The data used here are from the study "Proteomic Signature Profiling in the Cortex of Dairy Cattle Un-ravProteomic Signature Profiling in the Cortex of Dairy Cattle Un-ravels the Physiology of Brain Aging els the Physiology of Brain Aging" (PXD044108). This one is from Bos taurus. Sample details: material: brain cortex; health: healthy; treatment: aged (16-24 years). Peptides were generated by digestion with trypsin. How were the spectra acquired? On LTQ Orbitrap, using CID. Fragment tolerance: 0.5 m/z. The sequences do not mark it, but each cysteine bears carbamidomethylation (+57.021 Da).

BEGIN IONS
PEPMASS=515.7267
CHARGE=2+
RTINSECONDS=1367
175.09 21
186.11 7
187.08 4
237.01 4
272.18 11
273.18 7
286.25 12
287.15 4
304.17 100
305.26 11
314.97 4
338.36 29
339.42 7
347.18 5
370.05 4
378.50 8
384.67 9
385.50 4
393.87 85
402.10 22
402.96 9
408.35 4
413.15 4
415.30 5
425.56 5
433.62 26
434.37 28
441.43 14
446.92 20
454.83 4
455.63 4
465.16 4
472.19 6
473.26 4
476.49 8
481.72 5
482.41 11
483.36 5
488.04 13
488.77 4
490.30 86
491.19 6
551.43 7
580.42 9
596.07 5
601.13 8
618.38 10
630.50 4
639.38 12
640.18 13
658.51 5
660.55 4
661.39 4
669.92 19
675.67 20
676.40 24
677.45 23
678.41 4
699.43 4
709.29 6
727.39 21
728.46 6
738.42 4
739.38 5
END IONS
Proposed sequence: (pyro)-QDEGKGEER - confident, 99%
Modified residues: cyclisation to pyroglutamate on the N-terminus; Elemental formula: C40H63N13O19; Precursor mass error: +2.5 ppm; Intensity explained: 48%; Bonds covered: 4 of 8; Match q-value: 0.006; From protein: Neuromodulin (GAP43, P06836); Species: Bos taurus; Residues the ladder does not order: Q1-G4, G6-E7
Identified fragments:
- 175.09: y1
- 304.17: y2
- 490.30: y4
- 618.38: y5
- 413.15: b4
- 727.39: b7
- 286.25: y2-18
- 415.30: y3-18
- 472.19: y4-18
- 393.87: y7-18(2+)
- 580.42: b6-18
- 709.29: b7-18
- 338.36: y6(2+) or b3-18
- 491.19: y4 M+1
- 728.46: b7 M+1